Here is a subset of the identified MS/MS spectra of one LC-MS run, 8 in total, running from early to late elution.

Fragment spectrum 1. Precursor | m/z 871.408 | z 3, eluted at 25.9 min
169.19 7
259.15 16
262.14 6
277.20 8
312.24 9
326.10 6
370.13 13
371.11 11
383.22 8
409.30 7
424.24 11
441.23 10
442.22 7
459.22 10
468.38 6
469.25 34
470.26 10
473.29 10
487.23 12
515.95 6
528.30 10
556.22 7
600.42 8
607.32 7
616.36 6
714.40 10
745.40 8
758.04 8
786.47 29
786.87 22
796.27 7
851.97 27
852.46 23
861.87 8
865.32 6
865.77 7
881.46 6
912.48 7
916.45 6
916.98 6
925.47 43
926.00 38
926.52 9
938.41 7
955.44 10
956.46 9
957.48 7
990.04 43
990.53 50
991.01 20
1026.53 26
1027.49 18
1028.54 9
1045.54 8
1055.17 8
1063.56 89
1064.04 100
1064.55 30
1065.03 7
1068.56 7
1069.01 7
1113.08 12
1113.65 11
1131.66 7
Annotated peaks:
mz,ion
468.38,y4
714.40,y13²⁺
758.04,y14²⁺
786.47,y15²⁺
851.97,y16²⁺
925.47,y17²⁺
990.04,y18²⁺
1063.56,y19²⁺
1113.08,y20²⁺
487.23,b5
916.45,y17-H2O²⁺
169.19,b2-H2O
370.13,b4-H2O
469.25,b5-H2O
616.36,b6-H2O
745.40,b7-H2O
459.22,a5
470.26,b5-H2O M+1
Proposed peptide: EGSNVFEFMGSSSSSERPTQHIAK
Posterior probability: 90%
Precursor neutral mass: 2611.202 Da | Residues the ladder does not order: E1-N4, S12-Q20, H21-K24

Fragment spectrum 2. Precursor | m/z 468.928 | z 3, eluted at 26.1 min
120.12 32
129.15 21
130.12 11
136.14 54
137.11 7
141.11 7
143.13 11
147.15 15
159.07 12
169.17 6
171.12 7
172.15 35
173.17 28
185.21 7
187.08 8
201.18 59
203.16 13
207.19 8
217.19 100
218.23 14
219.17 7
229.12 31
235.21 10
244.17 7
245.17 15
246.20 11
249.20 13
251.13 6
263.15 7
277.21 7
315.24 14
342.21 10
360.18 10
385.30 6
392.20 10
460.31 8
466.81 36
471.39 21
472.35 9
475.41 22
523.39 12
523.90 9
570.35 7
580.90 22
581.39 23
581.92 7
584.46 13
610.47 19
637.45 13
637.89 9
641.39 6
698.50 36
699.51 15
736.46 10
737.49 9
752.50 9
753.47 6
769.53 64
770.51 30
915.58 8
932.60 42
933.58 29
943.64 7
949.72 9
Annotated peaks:
mz,ion
147.15,y1
218.23,y2
315.24,y3
471.39,y4
584.46,y5
698.50,y6
769.53,y7
385.30,y7²⁺
932.60,y8
466.81,y8²⁺
523.39,y9²⁺
580.90,y10²⁺
637.45,y11²⁺
245.17,b2
360.18,b3
129.15,y1-H2O
201.18,y2-NH3
752.50,y7-NH3
915.58,y8-NH3
342.21,b3-H2O
217.19,a2
136.14,imm Y
472.35,y4 M+1
699.51,y6 M+1
770.51,y7 M+1
933.58,y8 M+1
Proposed peptide: MLDLYANIRPAK
Posterior probability: 99%
Precursor neutral mass: 1403.762 Da | Residues the ladder does not order: none

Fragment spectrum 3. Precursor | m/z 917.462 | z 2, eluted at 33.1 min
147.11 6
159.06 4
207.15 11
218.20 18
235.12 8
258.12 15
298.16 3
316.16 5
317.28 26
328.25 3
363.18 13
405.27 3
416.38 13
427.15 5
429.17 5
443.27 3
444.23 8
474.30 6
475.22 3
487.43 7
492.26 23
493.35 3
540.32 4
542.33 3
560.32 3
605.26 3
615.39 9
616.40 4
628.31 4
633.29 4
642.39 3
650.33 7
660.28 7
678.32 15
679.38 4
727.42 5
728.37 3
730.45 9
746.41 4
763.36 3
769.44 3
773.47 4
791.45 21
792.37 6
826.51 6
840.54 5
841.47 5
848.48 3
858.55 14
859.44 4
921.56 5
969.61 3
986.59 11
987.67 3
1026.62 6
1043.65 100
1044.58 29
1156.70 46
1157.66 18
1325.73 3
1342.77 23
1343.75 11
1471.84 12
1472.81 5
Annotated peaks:
mz,ion
147.11,y1
218.20,y2
317.28,y3
416.38,y4
487.43,y5
615.39,y6
730.45,y7
858.55,y8
986.59,y9
1043.65,y10
1156.70,y11
1342.77,y12
1471.84,y13
235.12,b2
363.18,b3
492.26,b4
678.32,b5
791.45,b6
848.48,b7
840.54,y8-H2O
969.61,y9-NH3
1026.62,y10-NH3
1325.73,y12-NH3
474.30,b4-H2O
660.28,b5-H2O
773.47,b6-H2O
207.15,a2
650.33,a5
763.36,a6
159.06,imm W
493.35,b4 M+1
616.40,y6 M+1
679.38,b5 M+1
792.37,b6 M+1
859.44,y8 M+1
987.67,y9 M+1
1044.58,y10 M+1
1157.66,y11 M+1
1343.75,y12 M+1
1472.81,y13 M+1
Proposed peptide: SFQEWLGQQDQAVVAK
Posterior probability: 99%
Precursor neutral mass: 1832.909 Da | Residues the ladder does not order: S1-F2

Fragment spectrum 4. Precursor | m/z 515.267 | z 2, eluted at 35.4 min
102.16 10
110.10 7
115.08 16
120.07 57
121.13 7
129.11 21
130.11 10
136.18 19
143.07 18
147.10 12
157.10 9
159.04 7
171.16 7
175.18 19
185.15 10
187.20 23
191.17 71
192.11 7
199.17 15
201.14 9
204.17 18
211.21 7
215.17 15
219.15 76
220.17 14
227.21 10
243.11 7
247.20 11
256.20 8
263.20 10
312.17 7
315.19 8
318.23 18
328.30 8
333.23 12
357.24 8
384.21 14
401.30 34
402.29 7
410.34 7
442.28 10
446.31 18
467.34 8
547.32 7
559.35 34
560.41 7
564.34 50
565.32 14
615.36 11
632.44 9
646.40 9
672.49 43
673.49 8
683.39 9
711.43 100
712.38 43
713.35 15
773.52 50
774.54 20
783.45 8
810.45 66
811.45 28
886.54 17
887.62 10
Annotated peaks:
mz,ion
175.18,y1
401.30,y3
564.34,y4
711.43,y5
810.45,y6
219.15,b2
318.23,b3
157.10,y1-H2O
384.21,y3-NH3
547.32,y4-NH3
201.14,b2-H2O
191.17,a2
120.07,imm F
136.18,imm Y
402.29,y3 M+1
565.32,y4 M+1
712.38,y5 M+1
811.45,y6 M+1
Proposed peptide: AFVFYPER isolated at M+1
Posterior probability: 85%
Precursor neutral mass: 1028.519 Da (M+1 peak) | Residues the ladder does not order: A1-F2, P6-E7

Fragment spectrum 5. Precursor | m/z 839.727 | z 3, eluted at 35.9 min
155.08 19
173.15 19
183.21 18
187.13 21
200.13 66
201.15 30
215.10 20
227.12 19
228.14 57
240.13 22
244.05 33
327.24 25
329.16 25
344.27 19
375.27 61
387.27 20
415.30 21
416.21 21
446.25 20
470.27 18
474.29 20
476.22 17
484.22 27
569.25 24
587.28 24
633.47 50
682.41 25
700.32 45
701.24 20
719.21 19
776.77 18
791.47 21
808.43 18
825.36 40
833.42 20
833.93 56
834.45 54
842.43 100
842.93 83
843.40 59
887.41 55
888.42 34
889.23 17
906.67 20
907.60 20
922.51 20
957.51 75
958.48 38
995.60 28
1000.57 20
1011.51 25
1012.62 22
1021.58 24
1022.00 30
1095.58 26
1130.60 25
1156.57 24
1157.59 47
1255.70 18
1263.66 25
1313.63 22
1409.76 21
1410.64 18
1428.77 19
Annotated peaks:
mz,ion
633.47,y5
1157.59,y9
1313.63,y11
1428.77,y12
1021.58,y18²⁺
329.16,b3
476.22,b4
183.21,b2-H2O
173.15,a2
833.93,prec-H2O³⁺
Proposed peptide: AEQFLNATDVDGVYDMDPNKFK
Posterior probability: 90%
Precursor neutral mass: 2516.159 Da | Residues the ladder does not order: A1-Q3, L5-V10, G12-V13, Y14-D17, P18-K22

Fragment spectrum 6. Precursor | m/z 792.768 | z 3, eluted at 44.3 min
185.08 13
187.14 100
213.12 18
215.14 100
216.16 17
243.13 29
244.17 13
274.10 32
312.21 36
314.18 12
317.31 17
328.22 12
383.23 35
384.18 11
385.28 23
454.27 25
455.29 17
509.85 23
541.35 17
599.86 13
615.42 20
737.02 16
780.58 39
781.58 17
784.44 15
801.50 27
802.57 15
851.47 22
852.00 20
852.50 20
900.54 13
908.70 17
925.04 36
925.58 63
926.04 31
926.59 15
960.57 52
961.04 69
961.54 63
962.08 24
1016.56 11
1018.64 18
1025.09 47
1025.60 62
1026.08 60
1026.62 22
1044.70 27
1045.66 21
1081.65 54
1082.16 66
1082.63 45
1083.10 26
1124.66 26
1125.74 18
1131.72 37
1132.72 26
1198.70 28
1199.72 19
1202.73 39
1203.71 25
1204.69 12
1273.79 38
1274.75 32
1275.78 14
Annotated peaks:
mz,ion
385.28,y3
780.58,y7
908.70,y8
1124.66,y10
851.47,y15²⁺
925.04,y16²⁺
960.57,y17²⁺
1025.09,y18²⁺
1081.65,y19²⁺
215.14,b2
328.22,b3
187.14,a2
781.58,y7 M+1
1125.74,y10 M+1
Proposed peptide: TLLEAFDDFTVSEKPIGKPLR
Posterior probability: 99%
Precursor neutral mass: 2375.282 Da | Residues the ladder does not order: T1-L2, D7-V11, S12-E13, P15-K18, P19-R21

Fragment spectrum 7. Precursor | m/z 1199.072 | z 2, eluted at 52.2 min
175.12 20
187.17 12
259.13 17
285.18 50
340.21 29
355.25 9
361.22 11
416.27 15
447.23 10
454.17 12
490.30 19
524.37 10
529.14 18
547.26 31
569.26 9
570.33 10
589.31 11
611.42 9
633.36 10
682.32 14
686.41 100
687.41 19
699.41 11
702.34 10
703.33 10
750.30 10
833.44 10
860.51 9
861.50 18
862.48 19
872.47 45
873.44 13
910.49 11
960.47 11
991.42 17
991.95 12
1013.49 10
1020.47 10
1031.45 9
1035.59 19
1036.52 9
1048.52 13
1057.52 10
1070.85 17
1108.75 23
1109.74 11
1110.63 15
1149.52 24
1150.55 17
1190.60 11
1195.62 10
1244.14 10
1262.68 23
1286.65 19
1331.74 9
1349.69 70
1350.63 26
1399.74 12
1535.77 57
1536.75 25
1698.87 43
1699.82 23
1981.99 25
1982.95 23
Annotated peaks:
mz,ion
175.12,y1
361.22,y3
490.30,y4
589.31,y5
686.41,y6
872.47,y7
1035.59,y8
1149.52,y9
1262.68,y10
1349.69,y11
1535.77,y12
1698.87,y13
1981.99,y16
285.18,b3
416.27,b4
699.41,b7
862.48,b8
1048.52,b9
1331.74,y11-H2O
682.32,b7-NH3
1031.45,b9-NH3
1020.47,a9
687.41,y6 M+1
873.44,y7 M+1
1036.52,y8 M+1
1150.55,y9 M+1
1350.63,y11 M+1
1536.75,y12 M+1
1699.82,y13 M+1
1982.95,y16 M+1
Proposed peptide: LGNMPSVYWSLNYWPVEADR
Posterior probability: 99%
Precursor neutral mass: 2396.129 Da | Residues the ladder does not order: L1-N3, P5-V7, A18-D19

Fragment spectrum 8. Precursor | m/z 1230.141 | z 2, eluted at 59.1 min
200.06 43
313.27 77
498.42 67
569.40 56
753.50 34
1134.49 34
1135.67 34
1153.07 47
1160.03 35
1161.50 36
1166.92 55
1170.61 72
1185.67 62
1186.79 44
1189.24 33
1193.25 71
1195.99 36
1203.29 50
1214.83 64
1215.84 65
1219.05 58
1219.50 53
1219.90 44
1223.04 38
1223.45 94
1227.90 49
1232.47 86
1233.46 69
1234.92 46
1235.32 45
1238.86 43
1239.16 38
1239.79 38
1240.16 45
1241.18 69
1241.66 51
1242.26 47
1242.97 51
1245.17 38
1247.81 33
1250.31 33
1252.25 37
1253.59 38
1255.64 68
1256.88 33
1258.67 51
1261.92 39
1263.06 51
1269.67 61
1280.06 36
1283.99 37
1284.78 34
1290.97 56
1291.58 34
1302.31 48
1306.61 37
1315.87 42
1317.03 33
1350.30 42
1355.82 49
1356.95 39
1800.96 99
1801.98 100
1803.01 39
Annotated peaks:
mz,ion
498.42,y4
569.40,y5
753.50,y7
1185.67,y11
1284.78,y12
1355.82,y13
1800.96,y17
200.06,b2
313.27,b3
1186.79,y11 M+1
1356.95,y13 M+1
1801.98,y17 M+1
Proposed peptide: AQLVSC(+57.02)PGC(+57.02)MAVTSMLALAPLIR
Posterior probability: 90%
Precursor neutral mass: 2458.267 Da | Residues the ladder does not order: A1-Q2, V4-C6, P7-M10, T13-L16, A17-L18, P20-R23

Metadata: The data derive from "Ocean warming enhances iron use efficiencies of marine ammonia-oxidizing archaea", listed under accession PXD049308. Organism: Nitrosopumilus maritimus SCM1. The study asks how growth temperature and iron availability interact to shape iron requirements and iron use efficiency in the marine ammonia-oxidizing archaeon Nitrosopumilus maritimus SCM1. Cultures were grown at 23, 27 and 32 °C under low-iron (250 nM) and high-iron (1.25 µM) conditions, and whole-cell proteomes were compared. Sample details: strain: SCM1; material: whole cells; medium: trace metal clean medium with 1 mM ammonia. Peptides were generated by digestion with trypsin. Recorded on Orbitrap Fusion. Fragment m/z values are accurate only to about 0.5.